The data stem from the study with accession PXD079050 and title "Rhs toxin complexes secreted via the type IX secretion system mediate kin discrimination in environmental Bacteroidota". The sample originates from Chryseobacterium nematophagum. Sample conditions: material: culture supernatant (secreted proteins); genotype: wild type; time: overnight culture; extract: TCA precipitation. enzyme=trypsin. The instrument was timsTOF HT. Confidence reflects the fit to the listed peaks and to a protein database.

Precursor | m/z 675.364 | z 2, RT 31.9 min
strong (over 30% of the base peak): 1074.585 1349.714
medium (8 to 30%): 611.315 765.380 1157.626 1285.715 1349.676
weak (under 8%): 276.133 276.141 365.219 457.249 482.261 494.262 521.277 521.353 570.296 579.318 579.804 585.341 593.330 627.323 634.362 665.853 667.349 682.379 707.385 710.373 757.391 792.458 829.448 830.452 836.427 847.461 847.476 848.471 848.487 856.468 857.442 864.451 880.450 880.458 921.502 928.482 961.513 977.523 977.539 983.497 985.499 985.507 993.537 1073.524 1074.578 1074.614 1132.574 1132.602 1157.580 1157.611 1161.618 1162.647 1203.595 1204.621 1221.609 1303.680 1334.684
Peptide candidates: {"KM(+15.99)PLVGDVEFAK": "99%"}
Bond coverage: 10 of 11 | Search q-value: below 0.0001 | Stretches of unproven order: G6-D7
Marked peaks: 365.219 [y3] | 494.262 [y4] | 593.330 [y5] | 765.380 [y7] | 864.451 [y8] | 977.523 [y9] | 1074.585 [y10] | 1221.609 [y11] | 611.315 [y11^2] | 276.141 [b2] | 585.341 [b5] | 757.391 [b7] | 856.468 [b8] | 985.499 [b9] | 1132.574 [b10] | 1203.595 [b11] | 1157.626 [y11-CH4SO] | 579.318 [y11-CH4SO^2] | 792.458 [b8-CH4SO] | 921.502 [b9-CH4SO] | 1349.714 [prec] | 457.249 [internal M(+15.99)PLV] | 482.261 [internal PLVGD]